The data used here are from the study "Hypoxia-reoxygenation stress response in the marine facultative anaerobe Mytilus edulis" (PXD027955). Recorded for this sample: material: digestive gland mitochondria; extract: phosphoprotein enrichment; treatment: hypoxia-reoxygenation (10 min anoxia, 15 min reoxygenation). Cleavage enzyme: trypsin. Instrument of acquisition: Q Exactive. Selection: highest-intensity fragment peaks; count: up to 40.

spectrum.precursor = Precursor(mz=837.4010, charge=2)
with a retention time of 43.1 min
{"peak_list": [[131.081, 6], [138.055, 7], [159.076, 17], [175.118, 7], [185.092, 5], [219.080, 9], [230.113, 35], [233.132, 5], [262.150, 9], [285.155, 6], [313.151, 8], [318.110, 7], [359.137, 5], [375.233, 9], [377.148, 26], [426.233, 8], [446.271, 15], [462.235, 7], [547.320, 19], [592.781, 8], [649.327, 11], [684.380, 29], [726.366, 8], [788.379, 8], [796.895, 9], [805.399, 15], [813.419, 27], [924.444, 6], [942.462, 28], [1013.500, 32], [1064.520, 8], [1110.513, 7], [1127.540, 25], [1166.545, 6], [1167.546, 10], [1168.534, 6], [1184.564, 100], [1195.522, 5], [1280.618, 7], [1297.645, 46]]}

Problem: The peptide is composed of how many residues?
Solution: Its length is 16 residues.

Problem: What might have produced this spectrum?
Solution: SAAM[Oxidation]LGNAEEHTALSR
Est. probability: 99%

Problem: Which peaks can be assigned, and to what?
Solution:
a2: 131.081
b2: 159.076
y1: 175.118
internal-AM[Oxidation]: 219.080
b3: 230.113
y2: 262.150
internal-LGN: 285.155
b4-CH4SO: 313.151
b4-H2O: 359.137
y3: 375.233
b4: 377.148
b5-CH4SO: 426.233
y4: 446.271
y5: 547.320
y11++: 592.781
y12++: 649.327
y6: 684.380
parent-CH4SO++: 805.399
y7: 813.419
y8-H2O: 924.444
y8: 942.462
y9: 1013.500
y10-NH3: 1110.513
y10: 1127.540
y11-H2O: 1166.545
y11-NH3: 1167.546
y11: 1184.564
y12-NH3: 1280.618
y12: 1297.645

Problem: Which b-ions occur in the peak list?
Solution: b2, b3 and b4.

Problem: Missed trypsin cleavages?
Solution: It has none.

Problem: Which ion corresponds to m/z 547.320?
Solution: m/z 547.320: y5, the last 5 residues (TALSR), charge 1+.